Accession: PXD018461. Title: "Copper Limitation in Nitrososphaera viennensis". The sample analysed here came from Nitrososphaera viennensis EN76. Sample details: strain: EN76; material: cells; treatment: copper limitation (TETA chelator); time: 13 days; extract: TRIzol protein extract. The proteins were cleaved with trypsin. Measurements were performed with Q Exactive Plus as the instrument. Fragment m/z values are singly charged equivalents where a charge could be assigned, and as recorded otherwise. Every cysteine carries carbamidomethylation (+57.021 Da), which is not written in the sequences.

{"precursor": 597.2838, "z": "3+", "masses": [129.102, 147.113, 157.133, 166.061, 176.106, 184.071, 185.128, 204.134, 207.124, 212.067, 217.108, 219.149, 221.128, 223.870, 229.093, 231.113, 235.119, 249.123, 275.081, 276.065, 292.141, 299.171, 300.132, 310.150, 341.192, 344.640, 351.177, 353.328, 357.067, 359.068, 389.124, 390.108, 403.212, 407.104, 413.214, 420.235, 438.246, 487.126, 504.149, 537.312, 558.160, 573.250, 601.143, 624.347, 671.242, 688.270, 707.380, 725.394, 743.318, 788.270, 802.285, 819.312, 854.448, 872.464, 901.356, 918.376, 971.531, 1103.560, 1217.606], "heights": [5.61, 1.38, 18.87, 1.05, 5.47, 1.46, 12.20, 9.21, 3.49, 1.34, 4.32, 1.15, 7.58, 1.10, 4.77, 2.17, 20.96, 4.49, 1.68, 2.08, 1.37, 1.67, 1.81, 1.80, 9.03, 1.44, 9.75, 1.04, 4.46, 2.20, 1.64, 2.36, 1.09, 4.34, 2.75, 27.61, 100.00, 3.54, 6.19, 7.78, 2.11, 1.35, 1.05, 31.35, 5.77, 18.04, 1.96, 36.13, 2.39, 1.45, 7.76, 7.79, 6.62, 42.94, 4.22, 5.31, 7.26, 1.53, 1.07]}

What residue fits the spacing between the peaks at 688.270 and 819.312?
The spacing of 131.042 matches methionine (M), whose residue mass is 131.040.

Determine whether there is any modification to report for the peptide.
No, nothing to report.

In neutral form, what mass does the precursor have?
Take the m/z, subtract 1.00728, multiply what remains by 3, and you get 1788.830 Da.

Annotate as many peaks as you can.
147.113 (y1 +K); 204.134 (y2 +G); 341.192 (y3 +H); 438.246 (y4 +P); 537.312 (y5 +V); 624.347 (y6 +S); 725.394 (y7 +T); 872.464 (y8 +F); 971.531 (y9 +V); 1217.606 (y11 +DM); 185.128 (b2 +LA); 299.171 (b3 +N); 413.214 (b4 +N); 573.250 (b5 +C); 688.270 (b6 +D); 819.312 (b7 +M); 918.376 (b8 +V); 129.102 (y1-H2O); 420.235 (y4-H2O); 707.380 (y7-H2O); 854.448 (y8-H2O); 671.242 (b6-NH3); 802.285 (b7-NH3); 901.356 (b8-NH3); 157.133 (a2); 207.124 (internal PH-CO); 221.128 (internal FT-CO); 229.093 (internal NN); 231.113 (internal FT-H2O); 235.119 (internal PH); 249.123 (internal FT); 275.081 (internal NC); 276.065 (internal CD); 292.141 (internal PHG); 300.132 (internal ANN); 389.124 (internal NNC); 390.108 (internal NCD); 407.104 (internal CDM); 504.149 (internal NNCD)

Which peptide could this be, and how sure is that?
1. LANNCDMVFTSVPHGK (confidence 0.99)

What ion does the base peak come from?
The peak at m/z 438.246 is the ion y4, which here means the last 4 residues (PHGK), charge 1+.